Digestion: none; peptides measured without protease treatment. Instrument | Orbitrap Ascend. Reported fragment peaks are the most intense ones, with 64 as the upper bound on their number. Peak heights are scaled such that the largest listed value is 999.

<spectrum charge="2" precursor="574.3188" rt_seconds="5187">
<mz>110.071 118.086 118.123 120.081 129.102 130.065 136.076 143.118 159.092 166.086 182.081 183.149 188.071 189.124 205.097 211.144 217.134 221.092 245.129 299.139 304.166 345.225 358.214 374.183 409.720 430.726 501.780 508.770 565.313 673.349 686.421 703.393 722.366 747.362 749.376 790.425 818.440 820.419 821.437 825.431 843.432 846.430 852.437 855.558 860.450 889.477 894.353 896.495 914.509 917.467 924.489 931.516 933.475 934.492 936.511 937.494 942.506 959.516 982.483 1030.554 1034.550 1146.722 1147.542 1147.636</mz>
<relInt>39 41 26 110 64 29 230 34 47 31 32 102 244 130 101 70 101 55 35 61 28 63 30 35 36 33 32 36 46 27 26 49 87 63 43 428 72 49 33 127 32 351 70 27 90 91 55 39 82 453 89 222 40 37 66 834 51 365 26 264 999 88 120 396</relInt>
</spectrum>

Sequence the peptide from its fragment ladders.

At charge 2+, a precursor m/z of 574.3188 gives a neutral mass of 1146.623 Da.

Starting from water plus a proton (19.018), the y series reads from the C-terminus:
y1 118.086: +99.068 = V
y2 189.124: +71.038 = A
y? 703.393: +514.269 = residues left unassigned
y? 790.425: +87.032 = S
y? 937.494: +147.069 = F
y? 1034.550: +97.056 = P
Delta mass, final y ion to intact peptide (MH+): 113.08 = L/I

Starting from a proton (1.007), the b series reads from the N-terminus:
b2 211.144: +210.137 = a gap that could be L/I + P
b3 358.214: +147.070 = F
b? 860.450: +502.236 = residues left unassigned
b? 959.516: +99.066 = V
b? 1030.554: +71.038 = A
The gap from the last b ion to the whole peptide (MH+, less water) is 99.07, which corresponds to V

Given the precursor mass, the b ion at 860.450 and the y ion at 703.393 break bonds that are 415.21 apart: residues left unassigned

Together the steps give LPFS(415.21 Da)VAV, with each open stretch written as its mass. Mass does not tell L from I, so L stands for either.

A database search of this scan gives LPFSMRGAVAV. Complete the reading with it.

Gap 415.21 -> MRGA (415.200)
Its calculated mass is 1146.622 Da, and the precursor gives 1146.623.

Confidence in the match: confident
Assignments: 118.09: y1 | 189.12: y2 | 703.39: y7 | 790.43: y8 | 937.49: y9 | 1034.55: y10 | 211.14: b2 | 358.21: b3 | 860.45: b8 | 430.73: b8++ | 959.52: b9 | 1030.55: b10 | 508.77: y10-H2O++ | 183.15: a2 | 931.52: a9 | 565.31: precursor-H2O++ | 1147.64: precursor | 217.13: internal PF-CO | 245.13: internal PF | 120.08: F immonium